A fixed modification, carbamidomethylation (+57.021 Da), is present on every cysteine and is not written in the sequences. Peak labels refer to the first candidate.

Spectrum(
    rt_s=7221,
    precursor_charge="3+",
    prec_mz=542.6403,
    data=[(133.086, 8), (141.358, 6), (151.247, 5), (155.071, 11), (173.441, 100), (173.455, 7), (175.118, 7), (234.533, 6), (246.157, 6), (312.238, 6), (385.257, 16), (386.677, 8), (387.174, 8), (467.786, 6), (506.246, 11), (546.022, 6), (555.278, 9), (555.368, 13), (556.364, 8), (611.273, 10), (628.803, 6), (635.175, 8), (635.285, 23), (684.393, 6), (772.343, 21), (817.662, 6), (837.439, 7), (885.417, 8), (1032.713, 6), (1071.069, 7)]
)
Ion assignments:
385.257 → y(3)+
555.368 → y(5)+
175.118 → y(1)+
684.393 → y(6)+
Suggested sequence: GVIGTMVVNAEGIPIR (confidence 90%)
Calculated monoisotopic mass: 1624.8971 Da | Error: +1.2 ppm | Intensity explained: 12% | Cleavages seen: 4 of 15 | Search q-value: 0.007 | Taxon: Mus musculus

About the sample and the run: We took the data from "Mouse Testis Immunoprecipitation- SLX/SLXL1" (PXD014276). The sample derives from Mus musculus. Immunoprecipitation of SLX/SLXL1 from mouse testis lysate followed by mass spectrometry. Testes from wild type, Slx knockout, Slxl1 knockout and double knockout males were compared to identify interacting proteins. Recorded for this sample: material: testis lysate; treatment: SLX/SLXL1 antibody immunoprecipitation. Enzyme used for proteolysis: trypsin. Which fragmentation method? HCD.